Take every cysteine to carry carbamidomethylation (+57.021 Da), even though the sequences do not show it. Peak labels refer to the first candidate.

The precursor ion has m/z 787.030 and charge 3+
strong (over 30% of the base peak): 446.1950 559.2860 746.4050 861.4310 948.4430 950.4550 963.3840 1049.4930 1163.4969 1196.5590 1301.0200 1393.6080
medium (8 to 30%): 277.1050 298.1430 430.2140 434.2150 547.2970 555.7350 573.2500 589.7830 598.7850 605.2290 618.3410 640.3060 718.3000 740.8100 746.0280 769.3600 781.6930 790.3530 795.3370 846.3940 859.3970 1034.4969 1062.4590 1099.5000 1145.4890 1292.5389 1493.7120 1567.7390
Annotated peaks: y(3) +VCR at 434.22, y(4) +L at 547.30, y(5) +A at 618.34, y(7) +DQ at 861.43, y(8) +S at 948.44, y(9) +T at 1049.49, y(10) +F at 1196.56, y(10) 2+ at 598.79, b(6) at 559.29, b(9) +ECD at 963.38, b(10) +V at 1062.46, b(11) +T at 1163.50, y(10)-H2O 2+ at 589.78, y(11)-H2O 2+ at 640.31, y(13)-H2O at 1493.71, b(11)-CH4SO at 1099.50, b(11)-H2O at 1145.49, b(12)-H2O at 1292.54, b(13)-H2O at 1393.61
Likeliest peptide: M[Oxidation]GAGIIECDVTFTSDQALVCR
Assignment confidence: 0.99
Modifications: oxidation on M1
Matched intensity: 60%
Cleavages seen: 10 of 20
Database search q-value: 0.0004
Observed mass: 2358.068 Da

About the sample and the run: Digest: trypsin. The data come from timsTOF Pro.